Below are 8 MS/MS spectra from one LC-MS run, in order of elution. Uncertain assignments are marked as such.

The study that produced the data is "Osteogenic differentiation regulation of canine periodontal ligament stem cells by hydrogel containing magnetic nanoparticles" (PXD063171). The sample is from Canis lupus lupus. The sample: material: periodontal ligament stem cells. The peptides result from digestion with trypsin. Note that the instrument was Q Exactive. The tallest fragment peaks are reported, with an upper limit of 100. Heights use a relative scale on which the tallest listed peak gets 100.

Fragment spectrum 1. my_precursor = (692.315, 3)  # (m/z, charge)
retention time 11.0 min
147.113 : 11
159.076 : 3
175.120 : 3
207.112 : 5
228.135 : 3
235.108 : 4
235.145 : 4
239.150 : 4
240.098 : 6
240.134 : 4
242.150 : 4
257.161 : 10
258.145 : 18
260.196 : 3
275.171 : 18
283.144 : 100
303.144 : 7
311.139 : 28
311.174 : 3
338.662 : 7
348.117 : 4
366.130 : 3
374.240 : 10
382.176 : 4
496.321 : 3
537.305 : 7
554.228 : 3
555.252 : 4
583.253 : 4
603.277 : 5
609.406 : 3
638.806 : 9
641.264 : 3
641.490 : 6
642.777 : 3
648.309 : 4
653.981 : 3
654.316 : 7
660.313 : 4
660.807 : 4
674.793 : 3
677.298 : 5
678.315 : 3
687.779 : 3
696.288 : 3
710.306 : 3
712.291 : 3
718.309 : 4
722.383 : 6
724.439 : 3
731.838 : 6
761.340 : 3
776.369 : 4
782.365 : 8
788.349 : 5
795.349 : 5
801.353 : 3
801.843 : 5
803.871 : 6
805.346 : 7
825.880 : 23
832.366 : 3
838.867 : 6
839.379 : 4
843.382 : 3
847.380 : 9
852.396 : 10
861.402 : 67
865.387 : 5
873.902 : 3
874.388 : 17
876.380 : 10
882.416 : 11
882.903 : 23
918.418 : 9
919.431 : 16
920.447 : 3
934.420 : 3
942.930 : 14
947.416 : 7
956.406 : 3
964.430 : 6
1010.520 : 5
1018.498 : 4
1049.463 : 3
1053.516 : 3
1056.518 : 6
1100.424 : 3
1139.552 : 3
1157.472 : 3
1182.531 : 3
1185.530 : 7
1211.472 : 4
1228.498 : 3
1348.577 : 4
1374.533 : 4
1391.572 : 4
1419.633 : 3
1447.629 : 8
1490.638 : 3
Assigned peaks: no ion series assigned
Putative peptide: no confident match

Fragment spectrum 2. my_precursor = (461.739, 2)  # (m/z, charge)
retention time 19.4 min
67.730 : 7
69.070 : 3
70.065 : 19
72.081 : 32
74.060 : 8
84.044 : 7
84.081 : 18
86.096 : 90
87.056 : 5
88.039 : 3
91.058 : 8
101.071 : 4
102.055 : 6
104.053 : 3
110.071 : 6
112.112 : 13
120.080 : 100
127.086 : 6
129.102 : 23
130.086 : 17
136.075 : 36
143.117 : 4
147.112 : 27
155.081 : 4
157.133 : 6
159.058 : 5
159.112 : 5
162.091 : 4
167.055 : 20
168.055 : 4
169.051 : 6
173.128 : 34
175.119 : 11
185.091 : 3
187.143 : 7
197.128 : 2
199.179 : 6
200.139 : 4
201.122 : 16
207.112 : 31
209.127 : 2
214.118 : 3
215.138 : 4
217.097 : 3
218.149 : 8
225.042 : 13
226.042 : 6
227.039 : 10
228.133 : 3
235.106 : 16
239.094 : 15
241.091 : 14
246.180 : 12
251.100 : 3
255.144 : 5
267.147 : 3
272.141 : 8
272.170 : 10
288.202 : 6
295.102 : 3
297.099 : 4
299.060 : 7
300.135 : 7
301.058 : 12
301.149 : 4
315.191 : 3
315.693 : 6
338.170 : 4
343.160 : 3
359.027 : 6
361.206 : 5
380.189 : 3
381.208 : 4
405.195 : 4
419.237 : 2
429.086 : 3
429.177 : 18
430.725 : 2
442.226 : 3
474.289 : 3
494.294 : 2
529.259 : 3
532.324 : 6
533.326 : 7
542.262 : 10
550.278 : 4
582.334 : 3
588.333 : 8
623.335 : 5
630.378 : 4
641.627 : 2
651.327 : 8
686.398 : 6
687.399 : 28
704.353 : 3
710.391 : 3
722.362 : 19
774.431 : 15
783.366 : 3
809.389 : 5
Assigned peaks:
m/z 147.112: y1
m/z 218.149: y2
m/z 381.208: y3
m/z 494.294: y4
m/z 623.335: y5
m/z 783.366: y6
m/z 300.135: b2
m/z 429.177: b3
m/z 542.262: b4
m/z 129.102: y1-H2O
m/z 130.086: y1-NH3
m/z 200.139: y2-H2O
m/z 201.122: y2-NH3
m/z 112.112: a1
m/z 272.141: a2
m/z 84.044: Imm-E-H2O
m/z 84.081: Imm-K-NH3
m/z 86.096: Imm-L/I
m/z 102.055: Imm-E
m/z 136.075: Imm-Y
Putative peptide: [Delta:H(2)C(2)]-IC[Carbamidomethyl]ELYAK
Confidence: 50%
Lower-ranked matches: [Delta:H(2)C(2)]-LC[Carbamidomethyl]ELYAK (25%); other (25%)
Leucine and isoleucine cannot be told apart here.

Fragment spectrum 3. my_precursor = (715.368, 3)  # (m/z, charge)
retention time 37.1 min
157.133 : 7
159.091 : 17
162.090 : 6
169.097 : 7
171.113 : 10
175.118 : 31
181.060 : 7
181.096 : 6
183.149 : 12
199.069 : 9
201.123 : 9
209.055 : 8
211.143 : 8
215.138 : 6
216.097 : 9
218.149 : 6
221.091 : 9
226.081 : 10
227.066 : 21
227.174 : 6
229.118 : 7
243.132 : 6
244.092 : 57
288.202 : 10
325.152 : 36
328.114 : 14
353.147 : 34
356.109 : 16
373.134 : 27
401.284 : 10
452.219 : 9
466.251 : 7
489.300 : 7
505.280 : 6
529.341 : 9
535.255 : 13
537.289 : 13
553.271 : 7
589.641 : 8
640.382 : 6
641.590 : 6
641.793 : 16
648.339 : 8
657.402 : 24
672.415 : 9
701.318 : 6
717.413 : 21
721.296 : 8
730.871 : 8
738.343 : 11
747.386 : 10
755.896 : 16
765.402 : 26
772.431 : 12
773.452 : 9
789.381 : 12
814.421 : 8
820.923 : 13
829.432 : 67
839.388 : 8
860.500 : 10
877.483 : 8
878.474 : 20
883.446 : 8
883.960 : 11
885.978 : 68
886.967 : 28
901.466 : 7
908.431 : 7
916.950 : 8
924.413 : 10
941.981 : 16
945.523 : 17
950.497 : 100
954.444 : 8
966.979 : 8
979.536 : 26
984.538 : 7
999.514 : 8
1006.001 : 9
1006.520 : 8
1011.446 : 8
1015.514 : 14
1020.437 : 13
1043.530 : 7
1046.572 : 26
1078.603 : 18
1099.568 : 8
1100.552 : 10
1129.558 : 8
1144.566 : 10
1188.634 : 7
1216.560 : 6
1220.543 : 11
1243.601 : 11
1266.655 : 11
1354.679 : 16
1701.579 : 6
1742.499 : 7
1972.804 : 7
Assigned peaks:
m/z 175.118: y1
m/z 288.202: y2
m/z 401.284: y3
m/z 529.341: y4
m/z 657.402: y5
m/z 772.431: y6
m/z 901.466: y7
m/z 1015.514: y8
m/z 1144.566: y9
m/z 1354.679: y11
m/z 755.896: y12(2+)
m/z 829.432: y13(2+)
m/z 885.978: y14(2+)
m/z 950.497: y15(2+)
m/z 244.092: b2
m/z 373.134: b3
m/z 789.381: b6
m/z 999.514: b8
m/z 640.382: y5-NH3
m/z 883.446: y7-H2O
m/z 747.386: y12-NH3(2+)
m/z 820.923: y13-NH3(2+)
m/z 941.981: y15-NH3(2+)
m/z 1006.001: y16-NH3(2+)
m/z 226.081: b2-H2O
m/z 227.066: b2-NH3
m/z 356.109: b3-NH3
m/z 216.097: a2
m/z 183.149: internal PL-CO
m/z 211.143: internal PL
m/z 215.138: internal EI-CO
m/z 227.174: internal LL
m/z 243.132: internal EI
Putative peptide: DQEIFRPLENEDQQLLR as its M+1 isotope
Confidence: 99%

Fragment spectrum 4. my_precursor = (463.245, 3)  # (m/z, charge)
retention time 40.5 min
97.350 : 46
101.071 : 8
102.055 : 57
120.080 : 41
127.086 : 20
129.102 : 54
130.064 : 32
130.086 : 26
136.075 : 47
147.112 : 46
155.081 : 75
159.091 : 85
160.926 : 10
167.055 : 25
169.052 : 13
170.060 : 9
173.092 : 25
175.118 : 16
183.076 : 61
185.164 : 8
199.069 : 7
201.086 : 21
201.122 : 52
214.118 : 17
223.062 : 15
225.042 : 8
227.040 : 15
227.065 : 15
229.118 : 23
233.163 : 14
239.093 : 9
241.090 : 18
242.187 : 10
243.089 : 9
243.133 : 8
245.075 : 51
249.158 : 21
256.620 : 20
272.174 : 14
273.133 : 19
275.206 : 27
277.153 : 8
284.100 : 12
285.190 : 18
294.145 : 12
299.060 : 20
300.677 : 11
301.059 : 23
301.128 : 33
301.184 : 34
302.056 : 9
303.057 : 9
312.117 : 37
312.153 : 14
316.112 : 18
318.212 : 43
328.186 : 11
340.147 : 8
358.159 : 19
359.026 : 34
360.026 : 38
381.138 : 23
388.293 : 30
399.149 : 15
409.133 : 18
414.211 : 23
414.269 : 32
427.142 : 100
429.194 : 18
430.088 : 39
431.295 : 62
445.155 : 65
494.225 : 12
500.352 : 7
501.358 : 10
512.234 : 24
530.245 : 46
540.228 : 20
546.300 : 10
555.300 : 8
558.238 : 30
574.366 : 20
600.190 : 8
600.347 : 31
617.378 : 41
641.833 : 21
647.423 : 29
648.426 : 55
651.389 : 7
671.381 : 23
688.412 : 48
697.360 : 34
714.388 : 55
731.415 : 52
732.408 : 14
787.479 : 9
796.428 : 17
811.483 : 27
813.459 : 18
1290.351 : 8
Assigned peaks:
m/z 147.112: y1
m/z 318.212: y2
m/z 431.295: y3
m/z 617.378: y4
m/z 731.415: y5
m/z 201.086: b2
m/z 445.155: b4
m/z 558.238: b5
m/z 129.102: y1-H2O
m/z 130.086: y1-NH3
m/z 301.184: y2-NH3
m/z 414.269: y3-NH3
m/z 600.347: y4-NH3
m/z 300.677: y4-NH3(2+)
m/z 714.388: y5-NH3
m/z 813.459: y6-NH3
m/z 183.076: b2-H2O
m/z 312.117: b3-H2O
m/z 427.142: b4-H2O
m/z 540.228: b5-H2O
m/z 102.055: a1
m/z 173.092: a2
m/z 530.245: a5
m/z 316.112: internal AED
m/z 328.186: internal DIV
m/z 340.147: internal EDI-H2O
m/z 358.159: internal EDI
m/z 414.211: internal NWL
m/z 429.194: internal AEDI
m/z 159.091: Imm-W
Putative peptide: EAEDIVNWLK[Carbamyl]K
Confidence: 90%

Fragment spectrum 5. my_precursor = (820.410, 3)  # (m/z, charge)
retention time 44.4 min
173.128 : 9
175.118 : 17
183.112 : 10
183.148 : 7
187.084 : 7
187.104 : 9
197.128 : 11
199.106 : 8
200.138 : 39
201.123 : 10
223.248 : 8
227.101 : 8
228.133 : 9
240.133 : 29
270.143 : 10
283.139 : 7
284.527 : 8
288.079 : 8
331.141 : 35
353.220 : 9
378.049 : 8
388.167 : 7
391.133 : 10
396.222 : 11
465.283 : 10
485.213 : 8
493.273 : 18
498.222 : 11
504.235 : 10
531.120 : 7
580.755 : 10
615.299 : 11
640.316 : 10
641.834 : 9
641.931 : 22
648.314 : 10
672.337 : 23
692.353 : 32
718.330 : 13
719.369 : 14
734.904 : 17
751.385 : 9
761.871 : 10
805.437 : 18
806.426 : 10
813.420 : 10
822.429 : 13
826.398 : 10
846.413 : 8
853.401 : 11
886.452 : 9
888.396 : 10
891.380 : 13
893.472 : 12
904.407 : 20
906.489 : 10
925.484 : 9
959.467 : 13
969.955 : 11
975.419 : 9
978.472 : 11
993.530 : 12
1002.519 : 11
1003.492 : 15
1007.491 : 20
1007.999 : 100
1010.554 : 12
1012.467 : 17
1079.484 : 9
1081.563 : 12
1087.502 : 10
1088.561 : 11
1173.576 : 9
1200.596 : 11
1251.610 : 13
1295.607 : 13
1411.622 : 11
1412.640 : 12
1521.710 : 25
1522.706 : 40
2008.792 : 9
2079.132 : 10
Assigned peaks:
m/z 175.118: y1
m/z 640.316: y6
m/z 826.398: y7
m/z 1012.467: y8
m/z 1295.607: y11
m/z 648.314: y11(2+)
m/z 1521.710: y13
m/z 846.413: y15(2+)
m/z 1007.491: y18(2+)
m/z 331.141: b3
m/z 498.222: y8-NH3(2+)
m/z 1007.999: y18(2+) 13C
m/z 1522.706: y13 13C
Putative peptide: VAC[Carbamidomethyl]LPPQGLPEPSVWWEHAGAR as its M+2 isotope
Confidence: 55%
Lower-ranked matches: VAC[Carbamidomethyl]LPPQ[Deamidated]GLPEPSVWWEHAGAR as its M+1 isotope (30%)
The 1 Da shift has two readings: isotope or deamidation.

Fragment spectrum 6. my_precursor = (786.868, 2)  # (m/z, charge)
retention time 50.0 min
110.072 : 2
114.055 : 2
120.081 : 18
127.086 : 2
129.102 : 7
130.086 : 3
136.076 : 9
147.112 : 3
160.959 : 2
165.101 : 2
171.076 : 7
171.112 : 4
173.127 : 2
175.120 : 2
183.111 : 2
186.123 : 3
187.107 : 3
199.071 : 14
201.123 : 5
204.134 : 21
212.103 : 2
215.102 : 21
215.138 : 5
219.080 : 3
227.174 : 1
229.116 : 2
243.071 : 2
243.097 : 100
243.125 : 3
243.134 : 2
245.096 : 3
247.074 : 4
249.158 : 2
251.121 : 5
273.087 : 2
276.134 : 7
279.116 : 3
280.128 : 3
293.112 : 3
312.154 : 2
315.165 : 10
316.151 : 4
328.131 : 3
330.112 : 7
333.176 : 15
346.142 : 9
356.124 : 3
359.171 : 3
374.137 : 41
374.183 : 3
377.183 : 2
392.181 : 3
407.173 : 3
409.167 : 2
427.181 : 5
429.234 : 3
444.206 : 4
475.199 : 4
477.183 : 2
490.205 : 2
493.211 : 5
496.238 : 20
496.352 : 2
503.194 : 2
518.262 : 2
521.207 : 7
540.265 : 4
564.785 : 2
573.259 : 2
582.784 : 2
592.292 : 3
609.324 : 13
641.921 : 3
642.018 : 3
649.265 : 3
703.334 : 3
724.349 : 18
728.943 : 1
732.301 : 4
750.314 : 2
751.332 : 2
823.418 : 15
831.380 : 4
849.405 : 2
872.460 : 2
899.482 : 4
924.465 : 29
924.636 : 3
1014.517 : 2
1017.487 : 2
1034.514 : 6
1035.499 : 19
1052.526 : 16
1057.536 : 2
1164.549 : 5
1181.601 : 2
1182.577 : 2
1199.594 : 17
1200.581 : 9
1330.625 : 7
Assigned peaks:
m/z 147.112: y1
m/z 204.134: y2
m/z 333.176: y3
m/z 496.238: y4
m/z 609.324: y5
m/z 724.349: y6
m/z 823.418: y7
m/z 924.465: y8
m/z 1052.526: y9
m/z 1199.594: y10
m/z 1330.625: y11
m/z 243.097: b2
m/z 374.137: b3
m/z 521.207: b4
m/z 649.265: b5
m/z 750.314: b6
m/z 129.102: y1-H2O
m/z 130.086: y1-NH3
m/z 186.123: y2-H2O
m/z 187.107: y2-NH3
m/z 315.165: y3-H2O
m/z 316.151: y3-NH3
m/z 592.292: y5-NH3
m/z 1034.514: y9-H2O
m/z 1035.499: y9-NH3
m/z 356.124: b3-H2O
m/z 503.194: b4-H2O
m/z 732.301: b6-H2O
m/z 215.102: a2
m/z 346.142: a3
m/z 493.211: a4
m/z 173.127: internal TV-CO
m/z 183.111: internal TV-H2O
m/z 201.123: internal TV
m/z 219.080: internal DM-CO
m/z 229.116: internal DL
m/z 247.074: internal DM
m/z 251.121: internal MF-CO
m/z 276.134: internal FQ
m/z 279.116: internal MF
m/z 293.112: internal YE
m/z 359.171: internal FQT-H2O
m/z 377.183: internal FQT
m/z 392.181: internal DLY
m/z 407.173: internal MFQ
m/z 429.234: internal TVDL
m/z 444.206: internal QTVD
m/z 120.081: Imm-F
m/z 136.076: Imm-Y
Putative peptide: [Delta:H(2)C(2)]-TDMFQTVDLYEGK
Confidence: 80%
Lower-ranked matches: other (20%)

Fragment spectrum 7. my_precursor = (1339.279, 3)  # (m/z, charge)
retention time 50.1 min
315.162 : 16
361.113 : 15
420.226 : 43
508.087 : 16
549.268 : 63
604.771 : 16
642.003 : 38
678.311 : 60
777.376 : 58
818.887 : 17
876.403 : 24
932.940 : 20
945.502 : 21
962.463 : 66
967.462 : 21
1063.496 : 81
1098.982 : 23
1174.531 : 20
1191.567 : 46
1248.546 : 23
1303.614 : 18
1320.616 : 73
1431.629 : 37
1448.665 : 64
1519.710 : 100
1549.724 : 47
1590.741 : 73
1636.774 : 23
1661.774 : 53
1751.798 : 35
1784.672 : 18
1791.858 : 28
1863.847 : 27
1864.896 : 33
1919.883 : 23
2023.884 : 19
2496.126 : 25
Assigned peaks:
m/z 420.226: y3
m/z 549.268: y4
m/z 678.311: y5
m/z 777.376: y6
m/z 962.463: y8
m/z 1063.496: y9
m/z 1191.567: y10
m/z 1320.616: y11
m/z 1448.665: y12
m/z 1519.710: y13
m/z 1590.741: y14
m/z 1661.774: y15
m/z 1919.883: y17
m/z 945.502: b8
m/z 1549.724: b13
m/z 1636.774: b14
m/z 818.887: b14(2+)
m/z 1751.798: b15
m/z 876.403: b15(2+)
m/z 1864.896: b16
m/z 932.940: b16(2+)
m/z 2496.126: b22
m/z 1248.546: b22(2+)
m/z 1174.531: y10-NH3
m/z 1431.629: y12-NH3
Putative peptide: LDPQLQLHC[Carbamidomethyl]SDEISN[Deamidated]LC[Carbamidomethyl]AEEAAAQEQTGQVEEC[Carbamidomethyl]LK as its M+1 isotope
Confidence: 90%

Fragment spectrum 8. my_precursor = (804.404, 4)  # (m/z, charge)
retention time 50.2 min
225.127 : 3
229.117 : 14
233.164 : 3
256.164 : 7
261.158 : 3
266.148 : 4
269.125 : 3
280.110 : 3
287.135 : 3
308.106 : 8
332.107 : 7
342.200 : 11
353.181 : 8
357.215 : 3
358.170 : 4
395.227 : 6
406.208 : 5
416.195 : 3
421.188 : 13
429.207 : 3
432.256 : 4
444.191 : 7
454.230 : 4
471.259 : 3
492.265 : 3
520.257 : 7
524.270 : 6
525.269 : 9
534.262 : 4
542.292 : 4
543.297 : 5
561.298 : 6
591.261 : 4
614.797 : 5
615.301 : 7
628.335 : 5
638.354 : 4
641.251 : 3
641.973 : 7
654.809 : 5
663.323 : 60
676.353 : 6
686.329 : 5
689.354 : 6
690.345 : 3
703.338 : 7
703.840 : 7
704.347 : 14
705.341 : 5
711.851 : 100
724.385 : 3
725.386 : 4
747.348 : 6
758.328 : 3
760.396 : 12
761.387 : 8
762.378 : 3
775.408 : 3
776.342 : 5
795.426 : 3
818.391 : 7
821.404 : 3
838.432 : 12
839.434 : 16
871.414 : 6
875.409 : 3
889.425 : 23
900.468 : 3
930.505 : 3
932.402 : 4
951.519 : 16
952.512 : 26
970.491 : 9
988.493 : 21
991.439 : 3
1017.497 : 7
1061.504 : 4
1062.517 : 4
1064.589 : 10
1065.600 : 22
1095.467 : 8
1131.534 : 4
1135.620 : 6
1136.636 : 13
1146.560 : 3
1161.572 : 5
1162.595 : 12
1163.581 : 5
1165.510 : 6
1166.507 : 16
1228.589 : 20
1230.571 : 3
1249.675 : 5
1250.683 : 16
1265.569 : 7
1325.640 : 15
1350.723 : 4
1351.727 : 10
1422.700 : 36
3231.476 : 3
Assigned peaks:
m/z 432.256: y4
m/z 561.298: y5
m/z 689.354: y6
m/z 760.396: y7
m/z 1017.497: y9
m/z 1131.534: y10
m/z 1228.589: y11
m/z 614.797: y11(2+)
m/z 1325.640: y12
m/z 663.323: y12(2+)
m/z 1422.700: y13
m/z 711.851: y13(2+)
m/z 761.387: y14(2+)
m/z 1162.595: y21(2+)
m/z 747.348: b8
m/z 818.391: b9
m/z 889.425: b10
m/z 988.493: b11
m/z 543.297: y5-H2O
m/z 654.809: y12-NH3(2+)
m/z 703.338: y13-NH3(2+)
m/z 871.414: b10-H2O
m/z 970.491: b11-H2O
m/z 233.164: internal FL-CO
m/z 261.158: internal FL
m/z 280.110: internal C[Carbamidomethyl]F-CO
m/z 308.106: internal C[Carbamidomethyl]F
m/z 406.208: internal PPPN
m/z 421.188: internal C[Carbamidomethyl]FL
m/z 444.191: internal PSVC[Carbamidomethyl]
m/z 520.257: internal VC[Carbamidomethyl]FL
m/z 534.262: internal PPPNQ
m/z 591.261: internal PSVC[Carbamidomethyl]F
m/z 704.347: internal PSVC[Carbamidomethyl]FL
m/z 615.301: y11(2+) 13C
m/z 703.840: y13-NH3(2+) 13C
Putative peptide: VLSSSGSEAAVPSVC[Carbamidomethyl]FLVPPPNQEAQEAVSR as its M+2 isotope
Confidence: 90%